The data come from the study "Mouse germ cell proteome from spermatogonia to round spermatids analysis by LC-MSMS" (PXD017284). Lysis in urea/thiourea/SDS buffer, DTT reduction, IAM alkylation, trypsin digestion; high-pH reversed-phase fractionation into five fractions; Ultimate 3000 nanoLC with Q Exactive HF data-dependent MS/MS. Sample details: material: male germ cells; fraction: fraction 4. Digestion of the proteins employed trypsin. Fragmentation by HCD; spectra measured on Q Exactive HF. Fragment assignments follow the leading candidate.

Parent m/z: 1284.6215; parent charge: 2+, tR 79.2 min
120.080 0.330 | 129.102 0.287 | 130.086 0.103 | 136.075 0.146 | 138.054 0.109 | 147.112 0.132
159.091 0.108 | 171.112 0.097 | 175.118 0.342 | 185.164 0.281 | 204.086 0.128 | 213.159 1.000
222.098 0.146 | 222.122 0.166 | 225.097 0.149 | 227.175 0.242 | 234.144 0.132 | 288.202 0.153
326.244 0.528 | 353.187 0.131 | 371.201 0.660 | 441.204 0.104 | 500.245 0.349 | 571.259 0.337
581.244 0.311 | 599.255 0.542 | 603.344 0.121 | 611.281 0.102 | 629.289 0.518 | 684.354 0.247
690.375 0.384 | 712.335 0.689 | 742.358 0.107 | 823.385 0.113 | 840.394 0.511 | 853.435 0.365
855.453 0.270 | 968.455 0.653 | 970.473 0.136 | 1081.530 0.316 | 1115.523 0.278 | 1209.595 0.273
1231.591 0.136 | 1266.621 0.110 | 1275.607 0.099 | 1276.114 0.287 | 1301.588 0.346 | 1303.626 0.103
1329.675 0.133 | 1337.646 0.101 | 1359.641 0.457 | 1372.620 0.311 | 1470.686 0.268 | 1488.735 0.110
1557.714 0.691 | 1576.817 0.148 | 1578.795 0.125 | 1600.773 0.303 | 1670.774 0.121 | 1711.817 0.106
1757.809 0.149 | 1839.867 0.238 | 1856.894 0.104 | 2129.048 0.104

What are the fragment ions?
147.112 y1 +K, 234.144 y2 +S, 371.201 y3 +H, 500.245 y4 +E, 629.289 y5 +E, 742.358 y6 +I, 855.453 y7 +L, 970.473 y8 +D, 1231.591 y10 +FN, 1359.641 y12 +GA, 1600.773 y14 +LQ, 1856.894 y16 +QQ, 599.255 b5, 712.335 b6 +L, 840.394 b7 +Q, 968.455 b8 +Q, 1081.530 b9 +L, 1209.595 b10 +Q, 1266.621 b11 +G, 1337.646 b12 +A, 129.102 y1-H2O, 130.086 y1-NH3, 353.187 y3-H2O, 611.281 y5-H2O, 1470.686 y13-NH3, 1711.817 y15-NH3, 1839.867 y16-NH3, 581.244 b5-H2O, 571.259 a5, 1275.607 prec-H2O++, 1276.114 prec-NH3++, 225.097 internal HS, 227.175 internal LI, 120.080 Imm-F

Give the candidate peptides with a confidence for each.
EFANHLQQLQGAFNDLIEEHSK [confident]
Apparently also in the isolation window: VLILGSGGLSIGQAGEFDYSGSQAIK (2+), giving 213.159 b2, 326.244 b3, 603.344 y6, 690.375 y7, 853.435 y8, 1115.523 y10, 1301.588 y12, 1557.714 y15